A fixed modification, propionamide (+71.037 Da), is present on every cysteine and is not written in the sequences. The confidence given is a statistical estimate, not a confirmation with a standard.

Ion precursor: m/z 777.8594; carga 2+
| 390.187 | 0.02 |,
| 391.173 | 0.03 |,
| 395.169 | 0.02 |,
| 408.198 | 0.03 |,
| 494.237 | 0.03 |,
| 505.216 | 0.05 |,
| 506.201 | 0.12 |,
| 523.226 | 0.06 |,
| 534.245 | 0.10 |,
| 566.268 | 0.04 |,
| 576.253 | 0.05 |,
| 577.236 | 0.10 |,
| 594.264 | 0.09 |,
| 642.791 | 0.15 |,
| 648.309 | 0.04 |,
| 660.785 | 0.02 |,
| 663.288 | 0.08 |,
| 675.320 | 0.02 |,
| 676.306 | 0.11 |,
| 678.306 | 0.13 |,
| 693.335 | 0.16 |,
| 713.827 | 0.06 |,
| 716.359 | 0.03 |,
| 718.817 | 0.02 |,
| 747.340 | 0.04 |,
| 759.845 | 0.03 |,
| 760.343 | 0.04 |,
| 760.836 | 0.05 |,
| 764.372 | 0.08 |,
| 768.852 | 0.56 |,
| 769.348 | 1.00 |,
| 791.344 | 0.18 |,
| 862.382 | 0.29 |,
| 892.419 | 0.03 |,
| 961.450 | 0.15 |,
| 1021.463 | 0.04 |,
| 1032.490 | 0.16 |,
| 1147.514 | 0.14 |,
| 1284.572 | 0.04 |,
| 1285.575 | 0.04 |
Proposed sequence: QAAHDAVAQEGQCR
Match confidence: 99%
Other possibilities: none
Elemental formula: C61H99N23O23S
Monoisotopic mass: 1553.7005 Da
Matched intensity: 94%
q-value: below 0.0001
Organism: Homo sapiens
Measured neutral mass: 1553.704 Da
Cleavage: one end was not made by the enzyme
Interpreted peaks: 769.348 [precursor-NH3^2+] | 768.852 [precursor-H2O^2+] | 862.382 [y7] | 791.344 [y6] | 1032.490 [y9] | 693.335 [b7] | 642.791 [y11^2+] | 961.450 [y8] | 1147.514 [y10] | 678.306 [y12^2+] | 506.201 [b5-NH3] | 676.306 [b7-NH3] | 534.245 [y4] | 577.236 [b6-NH3] | 594.264 [b6] | 663.288 [y5] | 764.372 [b8] | 523.226 [b5] | 713.827 [y13^2+] | 576.253 [b6-H2O] | 505.216 [b5-H2O] | 1285.575 [y11 iso1] | 747.340 [b8-NH3] | 566.268 [a6] | 1284.572 [y11] | 1021.463 [b10] | 408.198 [b4] | 391.173 [b4-NH3] | 892.419 [b9] | 675.320 [b7-H2O] | 395.169 [AAHD internal] | 390.187 [b4-H2O]

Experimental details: Sample source (organism): Homo sapiens. The sample: material: cerebral cortex; clinical group: chronic traumatic encephalopathy; extract: sarkosyl-insoluble fraction. Digestion enzyme: trypsin. Tandem mass spectra were obtained on timsTOF Pro.